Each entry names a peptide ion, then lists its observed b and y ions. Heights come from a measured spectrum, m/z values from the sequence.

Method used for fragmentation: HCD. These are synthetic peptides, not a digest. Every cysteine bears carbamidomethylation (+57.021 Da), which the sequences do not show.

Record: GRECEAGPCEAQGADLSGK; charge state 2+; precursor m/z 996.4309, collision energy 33
147.1128 <173> y1
204.1343 <544> y2
214.1299 <72> b2
291.1663 <999> y3
343.1725 <69> b3
404.2504 <782> y4
503.2031 <84> b4
519.2773 <379> y5
573.7188 <94> b10^2
590.3144 <161> y6
609.2373 <108> b11^2
632.2457 <414> b5
647.3359 <610> y7
673.2666 <96> b12^2
701.7773 <135> b13^2
703.2828 <519> b6
737.2959 <55> b14^2
760.3043 <403> b7
775.3945 <135> y8
794.8094 <187> b15^2
846.4316 <331> y9
851.3514 <82> b16^2
857.3571 <46> b8
894.8674 <86> b17^2
975.4742 <80> y10
1017.3877 <169> b9
1135.5048 <23> y11
1146.4303 <503> b10
1217.4674 <400> b11
1232.5576 <134> y12
1289.5791 <210> y13
1345.5260 <435> b12
1360.6162 <124> y14
1402.5475 <135> b13
1473.5846 <169> b14
1588.6115 <487> b15
1701.6956 <117> b16
1788.7275 <49> b17

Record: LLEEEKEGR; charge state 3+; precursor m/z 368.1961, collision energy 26
175.1190 <53> y1
227.1754 <72> b2
232.1404 <95> y2
245.1426 <17> y4^2
309.6639 <48> y5^2
361.1830 <108> y3
374.1852 <92> y6^2
438.7065 <607> y7^2
489.2780 <93> y4
495.2485 <999> y8^2
618.3206 <107> y5
747.3632 <124> y6
876.4058 <45> y7

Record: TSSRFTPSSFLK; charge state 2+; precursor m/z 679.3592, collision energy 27
147.1128 <914> y1
260.1969 <485> y2
407.2653 <196> y3
432.2201 <67> b4
476.2302 <49> b9^2
549.7643 <167> b10^2
606.3064 <90> b11^2
678.3821 <244> y6
864.4210 <72> b8
951.4531 <510> b9
1098.5215 <999> b10
1211.6055 <895> b11

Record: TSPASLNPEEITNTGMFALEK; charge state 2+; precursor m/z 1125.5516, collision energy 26
147.1128 <28> y1
189.0870 <6> b2
276.1554 <54> y2
357.1768 <77> b4
389.2395 <71> y3
444.2089 <49> b5
460.2766 <80> y4
557.2930 <151> b6
607.3450 <71> y5
671.3359 <342> b7
738.3855 <21> y6
768.3887 <9> b8
790.3873 <81> y14^2
795.4069 <94> y7
847.4087 <61> y15^2
896.4546 <61> y8
897.4312 <43> b9
947.4667 <46> y17^2
1010.4976 <93> y9
1026.4739 <68> b10
1031.5117 <999> y19^2
1075.0277 <28> y20^2
1111.5452 <274> y10
1139.5579 <70> b11
1224.6293 <130> y11
1240.6056 <8> b12
1353.6719 <57> y12
1354.6486 <28> b13
1455.6962 <10> b14
1482.7145 <27> y13
1579.7672 <439> y14
1693.8102 <112> y15
1806.8943 <10> y16
1893.9263 <12> y17

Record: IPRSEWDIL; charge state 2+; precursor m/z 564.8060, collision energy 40
132.1019 <125> y1
211.1441 <8> b2
245.1860 <37> y2
367.2452 <26> b3
442.7167 <20> b7^2
454.2773 <14> b4
583.3198 <71> b5
769.3992 <36> b6
884.4261 <999> b7
997.5101 <36> b8
1015.5208 <45> y8

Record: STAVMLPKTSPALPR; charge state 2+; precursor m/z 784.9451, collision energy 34
175.1190 <48> y1
189.0870 <12> b2
260.1241 <130> b3
272.1717 <34> y2
359.1925 <218> b4
483.7902 <75> y9^2
490.2330 <91> b5
540.3322 <31> y10^2
553.3456 <52> y5
605.8525 <31> y11^2
640.3777 <50> y6
741.4254 <118> y7
741.4291 <118> y14^2
869.5203 <48> y8
966.5731 <999> y9
1079.6571 <150> y10
1210.6976 <162> y11
1309.7661 <15> y12

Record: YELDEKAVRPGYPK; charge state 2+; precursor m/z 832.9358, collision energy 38
147.1128 <165> y1
244.1656 <637> y2
293.1132 <999> b2
406.1973 <28> b3
407.2289 <41> y3
508.3060 <69> y9^2
521.2242 <70> b4
561.3031 <319> y5
572.8273 <92> y10^2
630.3408 <35> y11^2
686.8828 <67> y12^2
717.4042 <242> y6
751.4041 <20> y13^2
816.4727 <311> y7
849.3989 <36> b7
887.5098 <833> y8
948.4673 <29> b8
1015.6047 <443> y9
1104.5684 <50> b9
1144.6473 <308> y10
1258.6426 <39> b11
1259.6743 <416> y11
1372.7583 <211> y12
1421.7059 <38> b12
1501.8009 <29> y13

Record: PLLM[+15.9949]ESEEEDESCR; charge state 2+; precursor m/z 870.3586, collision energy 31
175.1190 <99> y1
211.1441 <999> b2
324.2282 <376> b3
335.1496 <64> y2
422.1816 <217> y3
471.2636 <180> b4
551.2242 <310> y4
600.3062 <128> b5
666.2512 <199> y5
687.3382 <40> b6
708.7481 <63> y11^2
765.2902 <83> y12^2
795.2938 <270> y6
816.3808 <50> b7
821.8322 <15> y13^2
924.3364 <301> y7
945.4234 <43> b8
1053.3789 <281> y8
1140.4110 <738> y9
1269.4536 <622> y10
1416.4890 <322> y11
1529.5730 <178> y12
1642.6571 <15> y13

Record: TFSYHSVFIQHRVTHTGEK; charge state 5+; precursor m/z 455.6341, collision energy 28
147.1128 <379> y1
249.1234 <239> b2
286.1454 <89> y5^2
333.1768 <144> y3
398.2109 <118> y10^3
434.2245 <464> y4
435.9056 <119> y11^3
464.2540 <89> y8^2
484.9284 <396> y12^3
532.7834 <445> y9^2
546.9619 <246> y14^3
568.6266 <128> b14^3
571.2834 <195> y5
592.6482 <999> y15^3
596.8127 <424> y10^2
653.3547 <468> y11^2
676.0133 <365> y17^3
726.8890 <653> y12^2
776.4232 <181> y13^2
819.9391 <127> y14^2

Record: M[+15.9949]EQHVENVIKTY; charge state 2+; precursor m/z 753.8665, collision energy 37
182.0812 <242> y1
277.0853 <148> b2
283.1288 <388> y2
385.6605 <69> b6^2
405.1439 <227> b3
411.2238 <349> y3
442.6820 <220> b7^2
542.2028 <416> b4
641.2712 <415> b5
770.3138 <349> b6
884.3567 <999> b7
983.4251 <764> b8
1096.5092 <150> b9

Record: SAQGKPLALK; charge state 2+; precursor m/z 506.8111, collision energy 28
147.1128 <784> y1
159.0764 <388> b2
260.1969 <277> y2
287.1350 <134> b3
331.2340 <110> y3
344.1565 <111> b4
427.7766 <709> y8^2
463.2951 <350> y9^2
472.2514 <82> b5
541.3708 <599> y5
669.4658 <102> y6
682.3882 <74> b7
726.4872 <999> y7
753.4254 <427> b8
854.5458 <310> y8
866.5094 <390> b9

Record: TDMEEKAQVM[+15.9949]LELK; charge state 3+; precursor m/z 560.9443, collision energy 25
147.1128 <112> y1
217.0819 <388> b2
260.1969 <96> y2
538.3126 <85> y9^2
602.8339 <204> y10^2
667.3552 <221> y11^2
711.3180 <29> b12^2
732.8755 <999> y12^2
748.4274 <81> y6
790.3889 <248> y13^2
947.5230 <35> y8

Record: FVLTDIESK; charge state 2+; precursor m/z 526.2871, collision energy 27
147.1128 <38> y1
234.1448 <52> y2
247.1441 <456> b2
360.2282 <38> b3
363.1874 <36> y3
403.2187 <38> y7^2
461.2758 <21> b4
476.2715 <41> y4
576.3028 <12> b5
591.2985 <74> y5
689.3868 <17> b6
692.3461 <309> y6
805.4302 <999> y7
904.4986 <87> y8